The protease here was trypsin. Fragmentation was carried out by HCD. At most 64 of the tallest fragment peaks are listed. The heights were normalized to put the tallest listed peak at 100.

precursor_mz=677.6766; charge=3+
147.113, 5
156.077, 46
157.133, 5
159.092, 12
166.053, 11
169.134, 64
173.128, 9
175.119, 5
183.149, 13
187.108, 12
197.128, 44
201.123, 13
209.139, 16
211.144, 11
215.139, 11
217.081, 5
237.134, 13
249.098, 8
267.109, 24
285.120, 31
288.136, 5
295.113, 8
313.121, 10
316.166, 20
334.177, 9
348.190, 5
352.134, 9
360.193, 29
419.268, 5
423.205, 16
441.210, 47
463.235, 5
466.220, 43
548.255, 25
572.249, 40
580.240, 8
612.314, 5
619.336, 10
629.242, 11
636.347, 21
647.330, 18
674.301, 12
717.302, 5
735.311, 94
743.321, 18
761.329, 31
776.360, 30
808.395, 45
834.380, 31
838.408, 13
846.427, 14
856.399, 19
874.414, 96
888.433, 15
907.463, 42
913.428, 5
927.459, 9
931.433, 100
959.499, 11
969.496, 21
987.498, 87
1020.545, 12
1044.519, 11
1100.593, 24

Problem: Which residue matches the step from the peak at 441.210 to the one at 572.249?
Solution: It works out to 131.039, which fits methionine (M) (residue mass 131.040).

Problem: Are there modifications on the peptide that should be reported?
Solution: No, none.

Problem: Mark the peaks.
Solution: 156.077 y1 +H, 285.120 y2 +E, 441.210 y4 +GV, 572.249 y5 +M, 735.311 y6 +Y, 834.380 y7 +V, 931.433 y8 +P, 466.220 y8^2, 1044.519 y9 +L, 674.301 b6, 761.329 b7 +S, 874.414 b8 +L, 987.498 b9 +L, 267.109 y2-H2O, 717.302 y6-H2O, 913.428 y8-H2O, 211.144 b2-NH3, 743.321 b7-H2O, 856.399 b8-H2O, 969.496 b9-H2O, 959.499 a9, 169.134 int(PV-CO), 173.128 int(SL-CO), 197.128 int(PV), 201.123 int(SL), 217.081 int(SE), 288.136 int(MGV), 295.113 int(YM), 352.134 int(YMG), 360.193 int(PVY), 548.255 int(PVYMG)

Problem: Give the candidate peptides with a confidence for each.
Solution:
1. VKDDSESLLLPVYMGVEH: 0.99

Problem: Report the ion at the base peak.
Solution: m/z 931.433 represents y8, namely the last 8 residues (PVYMGVEH), charge 1+.

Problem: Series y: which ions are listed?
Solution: y1, y2, y4, y5, y6, y7, y8 and y9.